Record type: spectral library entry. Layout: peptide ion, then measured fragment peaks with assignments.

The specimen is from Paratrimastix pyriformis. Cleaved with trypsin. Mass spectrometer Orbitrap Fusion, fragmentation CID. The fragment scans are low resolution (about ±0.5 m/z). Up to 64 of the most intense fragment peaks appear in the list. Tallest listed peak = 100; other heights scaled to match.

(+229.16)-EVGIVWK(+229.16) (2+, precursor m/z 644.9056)
m/z 230.26 (28)
m/z 248.34 (3)
m/z 331.29 (20) = a1
m/z 358.31 (3) = y1-H2O
m/z 359.23 (57) = b1
m/z 360.16 (4) = b1 iso1
m/z 376.30 (40) = y1
m/z 394.34 (8)
m/z 430.06 (40)
m/z 458.23 (48) = b2
m/z 465.18 (9)
m/z 515.35 (43) = b3
m/z 550.04 (6)
m/z 562.36 (100) = y2
m/z 566.52 (3)
m/z 600.33 (19) = a4
m/z 621.78 (4)
m/z 623.21 (3)
m/z 627.40 (5)
m/z 628.38 (73) = b4
m/z 632.78 (3)
m/z 633.66 (3)
m/z 636.09 (25) = prec-H2O^2
m/z 661.40 (66) = y3
m/z 662.48 (7) = y3 iso1
m/z 672.18 (5)
m/z 674.27 (8)
m/z 675.26 (3)
m/z 699.35 (7)
m/z 727.46 (64) = b5
m/z 728.44 (4) = b5 iso1
m/z 740.23 (2)
m/z 772.50 (2)
m/z 774.46 (16) = y4
m/z 775.44 (2) = y4 iso1
m/z 781.61 (6)
m/z 787.32 (4)
m/z 810.32 (3)
m/z 817.55 (2)
m/z 824.56 (39)
m/z 825.35 (4)
m/z 826.67 (3)
m/z 827.48 (10)
m/z 831.55 (84) = y5
m/z 832.85 (4)
m/z 860.18 (6)
m/z 869.57 (4)
m/z 885.59 (6) = a6
m/z 895.27 (3)
m/z 895.91 (2)
m/z 913.54 (18) = b6
m/z 914.42 (2) = b6 iso1
m/z 930.70 (71) = y6
m/z 932.26 (3)
m/z 1041.66 (3)
m/z 1059.72 (15)
m/z 1116.80 (7)
m/z 1130.71 (17)
m/z 1131.73 (20)
m/z 1132.68 (8)
m/z 1133.76 (74)
m/z 1134.78 (30)
m/z 1135.59 (5)
m/z 1136.71 (3)
Probability correct: 99%

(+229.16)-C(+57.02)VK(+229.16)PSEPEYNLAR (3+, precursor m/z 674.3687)
m/z 230.22 (13)
m/z 362.26 (4) = a1
m/z 390.24 (8) = b1
m/z 391.23 (3)
m/z 409.97 (13)
m/z 423.97 (43) = b3^2
m/z 456.31 (3) = y4-NH3
m/z 473.33 (4) = y4
m/z 489.27 (9) = b2
m/z 490.25 (3) = b2 iso1
m/z 501.97 (5)
m/z 507.24 (3)
m/z 516.07 (13) = b5^2
m/z 566.25 (18)
m/z 566.94 (8)
m/z 571.43 (5)
m/z 580.54 (100) = b6^2
m/z 592.79 (5)
m/z 629.02 (4) = b7^2
m/z 636.38 (20) = y5
m/z 637.33 (7) = y5 iso1
m/z 644.23 (7)
m/z 653.32 (4)
m/z 658.54 (3)
m/z 660.40 (6)
m/z 662.80 (5)
m/z 663.56 (3)
m/z 664.68 (4)
m/z 665.81 (11)
m/z 668.70 (22) = prec-H2O^3
m/z 679.99 (3)
m/z 691.42 (4)
m/z 693.21 (13) = b8^2
m/z 693.92 (31)
m/z 767.23 (18) = y11^2
m/z 775.18 (15) = b9^2
m/z 816.78 (12) = y12^2
m/z 818.22 (7)
m/z 823.15 (3)
m/z 832.35 (53) = b10^2
m/z 846.55 (6) = b3
m/z 847.68 (4) = b3 iso1
m/z 862.48 (41) = y7
m/z 863.56 (27) = y7 iso1
m/z 874.96 (4)
m/z 887.70 (3)
m/z 888.35 (6)
m/z 889.03 (21)
m/z 896.75 (22)
m/z 897.69 (4)
m/z 915.74 (3)
m/z 923.87 (9) = b12^2
m/z 924.77 (43)
m/z 926.17 (4)
m/z 931.67 (3)
m/z 932.40 (27)
m/z 933.25 (78)
m/z 934.16 (98)
m/z 935.76 (3)
m/z 1004.60 (3)
m/z 1159.74 (4) = b6
m/z 1175.72 (14) = y10
m/z 1176.66 (21)
m/z 1192.81 (4)
Probability correct: 99%

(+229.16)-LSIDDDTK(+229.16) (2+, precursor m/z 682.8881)
m/z 229.20 (1)
m/z 230.24 (17)
m/z 232.21 (1)
m/z 315.36 (7) = a1
m/z 342.60 (1)
m/z 343.34 (13) = b1
m/z 376.28 (6) = y1
m/z 402.37 (2)
m/z 412.30 (2)
m/z 430.27 (12) = b2
m/z 433.35 (3)
m/z 459.38 (2)
m/z 476.22 (2)
m/z 477.32 (100) = y2
m/z 478.34 (3) = y2 iso1
m/z 515.39 (4) = a3
m/z 525.41 (3) = b3-H2O
m/z 543.42 (7) = b3
m/z 574.30 (2) = y3-H2O
m/z 592.34 (43) = y3
m/z 593.52 (3) = y3 iso1
m/z 601.10 (1)
m/z 604.05 (4)
m/z 605.49 (2)
m/z 650.87 (4)
m/z 651.97 (2)
m/z 656.23 (1)
m/z 658.44 (49) = b4
m/z 659.81 (4)
m/z 660.84 (9)
m/z 661.95 (57)
m/z 662.88 (2)
m/z 664.97 (2)
m/z 667.78 (2)
m/z 673.89 (28) = prec-H2O^2
m/z 676.43 (2)
m/z 707.37 (35) = y4
m/z 708.59 (2)
m/z 773.44 (46) = b5
m/z 774.66 (2)
m/z 791.42 (2)
m/z 816.58 (2)
m/z 822.45 (18) = y5
m/z 870.45 (2)
m/z 887.45 (2)
m/z 888.54 (89) = b6
m/z 935.51 (10) = y6
m/z 945.54 (2)
m/z 952.63 (2)
m/z 989.55 (3) = b7
m/z 1004.49 (2)
m/z 1007.55 (5)
m/z 1021.90 (1)
m/z 1022.73 (34) = y7
m/z 1133.69 (2)
m/z 1135.77 (10)
m/z 1189.78 (5)
m/z 1190.74 (1)
m/z 1192.70 (3)
m/z 1206.77 (13)
m/z 1207.79 (28)
m/z 1208.89 (4)
m/z 1209.79 (10)
m/z 1210.81 (15)
Probability correct: 99%

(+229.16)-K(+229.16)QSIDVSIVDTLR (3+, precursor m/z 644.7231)
m/z 230.27 (22)
m/z 331.22 (13)
m/z 359.28 (46)
m/z 376.34 (31)
m/z 389.28 (43) = y3
m/z 401.80 (12) = b3^2
m/z 408.08 (13)
m/z 444.31 (20)
m/z 471.55 (25)
m/z 472.37 (67)
m/z 473.38 (19)
m/z 489.31 (47)
m/z 490.37 (14)
m/z 515.78 (94) = b5^2
m/z 521.31 (43)
m/z 522.10 (60)
m/z 547.31 (19)
m/z 557.04 (32)
m/z 558.11 (26)
m/z 565.39 (25) = b6^2
m/z 571.53 (47)
m/z 600.01 (25) = b7-H2O^2
m/z 608.91 (33) = b7^2
m/z 618.41 (50)
m/z 619.42 (24)
m/z 621.61 (18)
m/z 635.61 (33)
m/z 638.68 (18)
m/z 656.51 (17) = b8-H2O^2
m/z 657.47 (30)
m/z 665.41 (22) = b8^2
m/z 670.44 (21)
m/z 671.56 (16)
m/z 689.39 (14)
m/z 692.92 (33)
m/z 714.78 (16)
m/z 717.44 (33)
m/z 718.50 (23)
m/z 772.44 (100) = b10^2
m/z 799.53 (34)
m/z 800.82 (25)
m/z 803.41 (16) = y7
m/z 813.95 (19) = b11-H2O^2
m/z 816.52 (35)
m/z 817.58 (35)
m/z 818.55 (14)
m/z 822.23 (30)
m/z 823.00 (47) = b11^2
m/z 878.81 (14)
m/z 879.54 (27) = b12^2
m/z 887.84 (49)
m/z 889.47 (56)
m/z 890.46 (26)
m/z 891.54 (13)
m/z 902.59 (35) = y8
m/z 912.54 (16)
m/z 913.55 (13)
m/z 929.68 (25)
m/z 930.68 (23)
m/z 1130.77 (16) = y10
m/z 1131.82 (18)
m/z 1132.78 (31)
m/z 1133.82 (38)
m/z 1134.84 (16)
Probability correct: 98%

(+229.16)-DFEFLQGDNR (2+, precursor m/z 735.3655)
m/z 230.22 (2)
m/z 255.13 (2)
m/z 272.18 (13) = y2-NH3
m/z 273.34 (2)
m/z 289.21 (49) = y2
m/z 289.97 (3)
m/z 345.28 (12) = b1
m/z 376.42 (2)
m/z 427.18 (2)
m/z 444.29 (3) = y4-NH3
m/z 461.16 (3) = y4
m/z 464.36 (4) = a2
m/z 476.37 (2)
m/z 492.29 (5) = b2
m/z 570.41 (2)
m/z 572.27 (2) = y5-NH3
m/z 589.23 (7) = y5
m/z 590.36 (1) = y5 iso1
m/z 593.41 (3) = a3
m/z 620.37 (1)
m/z 621.28 (22) = b3
m/z 622.14 (2) = b3 iso1
m/z 661.61 (2)
m/z 682.39 (2)
m/z 702.44 (9) = y6
m/z 704.45 (4)
m/z 714.36 (3)
m/z 717.38 (2)
m/z 718.16 (5)
m/z 723.80 (3)
m/z 726.69 (51) = prec-H2O^2
m/z 727.96 (3)
m/z 768.35 (18) = b4
m/z 849.40 (20) = y7
m/z 850.71 (2)
m/z 853.51 (2) = a5
m/z 881.56 (22) = b5
m/z 898.34 (2)
m/z 914.80 (2)
m/z 960.46 (2)
m/z 978.59 (9) = y8
m/z 981.65 (2)
m/z 991.38 (2)
m/z 1009.64 (20) = b6
m/z 1010.88 (1)
m/z 1066.58 (4) = b7
m/z 1084.63 (4)
m/z 1125.73 (20) = y9
m/z 1163.76 (2)
m/z 1164.69 (3) = b8-NH3
m/z 1180.62 (1)
m/z 1181.71 (100) = b8
m/z 1182.50 (10)
m/z 1183.79 (4)
m/z 1240.80 (5)
m/z 1295.87 (5) = b9
m/z 1296.74 (2) = b9 iso1
m/z 1297.83 (1)
m/z 1311.78 (3)
m/z 1312.80 (5)
m/z 1313.80 (12)
m/z 1314.80 (9)
m/z 1315.68 (6)
m/z 1316.62 (1)
Probability correct: 99%